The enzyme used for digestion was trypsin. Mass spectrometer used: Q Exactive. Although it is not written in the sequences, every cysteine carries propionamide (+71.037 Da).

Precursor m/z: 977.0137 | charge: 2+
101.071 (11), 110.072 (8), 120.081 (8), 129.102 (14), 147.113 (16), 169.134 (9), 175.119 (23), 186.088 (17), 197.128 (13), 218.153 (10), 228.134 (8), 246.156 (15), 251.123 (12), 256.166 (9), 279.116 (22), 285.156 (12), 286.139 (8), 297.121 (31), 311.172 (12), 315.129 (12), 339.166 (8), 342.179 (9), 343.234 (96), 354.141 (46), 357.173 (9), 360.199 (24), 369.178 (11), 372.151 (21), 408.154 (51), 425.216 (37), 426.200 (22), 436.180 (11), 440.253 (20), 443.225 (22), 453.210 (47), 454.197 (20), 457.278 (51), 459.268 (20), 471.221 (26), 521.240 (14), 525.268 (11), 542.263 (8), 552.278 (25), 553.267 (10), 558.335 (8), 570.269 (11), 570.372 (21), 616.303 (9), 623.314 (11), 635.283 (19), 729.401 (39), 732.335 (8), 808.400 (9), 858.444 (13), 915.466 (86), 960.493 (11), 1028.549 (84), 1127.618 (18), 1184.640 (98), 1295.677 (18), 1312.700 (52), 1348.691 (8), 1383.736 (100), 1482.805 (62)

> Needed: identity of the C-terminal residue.
Arginine, written R.

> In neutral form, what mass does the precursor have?
1952.013 Da, obtained as 2 × (m/z − 1.00728).

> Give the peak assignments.
imm. Q (101.07) | y1 (175.12) | internal-GQ (186.09) | y2 (246.16) | internal-GVV (256.17) | internal-QGV (285.16) | b3-H2O (297.12) | b3 (315.13) | internal-GQGV (342.18) | b4-H2O (354.14) | y3 (360.20) | b4 (372.15) | a5 (443.23) | b5-H2O (453.21) | b5-NH3 (454.20) | y4 (459.27) | b5 (471.22) | b6-H2O (552.28) | b6-NH3 (553.27) | y5 (558.34) | b7-H2O (623.31) | y7 (729.40) | b9-H2O (808.40) | y8 (858.44) | y9 (915.47) | y10 (1028.55) | y11 (1127.62) | y12 (1184.64) | y13-NH3 (1295.68) | y13 (1312.70) | y14 (1383.74) | y15 (1482.81)

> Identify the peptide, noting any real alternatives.
- EGQGVVAQGVLGEGNVVNAR - 99%

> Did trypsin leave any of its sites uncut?
No, none.

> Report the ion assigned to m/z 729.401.
m/z: 729.401 | Ion: y7 | Description: the last 7 residues (GNVVNAR), charge 1+